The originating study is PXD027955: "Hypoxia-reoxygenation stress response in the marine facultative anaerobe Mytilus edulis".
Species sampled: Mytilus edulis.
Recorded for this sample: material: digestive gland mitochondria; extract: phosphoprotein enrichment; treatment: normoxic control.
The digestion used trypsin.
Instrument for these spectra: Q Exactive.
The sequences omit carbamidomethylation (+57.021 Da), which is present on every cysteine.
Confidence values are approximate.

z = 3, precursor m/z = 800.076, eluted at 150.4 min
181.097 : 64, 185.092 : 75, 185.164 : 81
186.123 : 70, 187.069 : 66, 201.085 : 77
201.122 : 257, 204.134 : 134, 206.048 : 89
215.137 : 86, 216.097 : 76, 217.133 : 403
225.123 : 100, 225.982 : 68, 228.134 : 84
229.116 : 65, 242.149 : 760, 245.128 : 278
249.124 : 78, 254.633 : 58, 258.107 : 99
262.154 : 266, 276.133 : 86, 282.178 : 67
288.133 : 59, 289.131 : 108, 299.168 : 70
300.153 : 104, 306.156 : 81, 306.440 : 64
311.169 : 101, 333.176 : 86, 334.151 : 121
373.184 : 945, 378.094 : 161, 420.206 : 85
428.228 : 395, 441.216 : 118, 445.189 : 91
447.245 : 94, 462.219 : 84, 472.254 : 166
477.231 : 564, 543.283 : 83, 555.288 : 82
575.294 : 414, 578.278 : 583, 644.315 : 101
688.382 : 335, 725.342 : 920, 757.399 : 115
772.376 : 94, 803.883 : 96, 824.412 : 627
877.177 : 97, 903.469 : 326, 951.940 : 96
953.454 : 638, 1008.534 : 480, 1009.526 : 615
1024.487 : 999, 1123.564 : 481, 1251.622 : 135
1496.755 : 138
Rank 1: IQWFLSQPFQVAEVFTGSEGK
Posterior probability: 99%
Also possible: none found
Molecular formula: C113H164N26O32 | Monoisotopic mass: 2397.2005 Da | Bond coverage: 16 of 20 | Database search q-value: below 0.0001 | Measured neutral mass: 2397.206 Da
Fragment matches:
m/z 186.123: y2-H2O
m/z 187.069: internal EG
m/z 201.085: internal AE
m/z 201.122: internal LS
m/z 204.134: y2
m/z 216.097: internal SQ
m/z 217.133: internal PF-CO
m/z 225.123: b2-NH3
m/z 228.134: internal QV
m/z 229.116: internal EV
m/z 242.149: b2
m/z 245.128: internal PF
m/z 249.124: internal FT
m/z 276.133: internal FQ
m/z 299.168: internal QVA
m/z 300.153: internal VAE
m/z 333.176: y3
m/z 373.184: internal QPF
m/z 420.206: y4
m/z 428.228: b3
m/z 472.254: internal PFQV
m/z 477.231: y5
m/z 575.294: b4
m/z 578.278: y6
m/z 688.382: b5
m/z 725.342: y7
m/z 757.399: b6-H2O
m/z 803.883: y15-NH3++
m/z 824.412: y8
m/z 903.469: b7
m/z 953.454: y9
m/z 1024.487: y10
m/z 1123.564: y11
m/z 1251.622: y12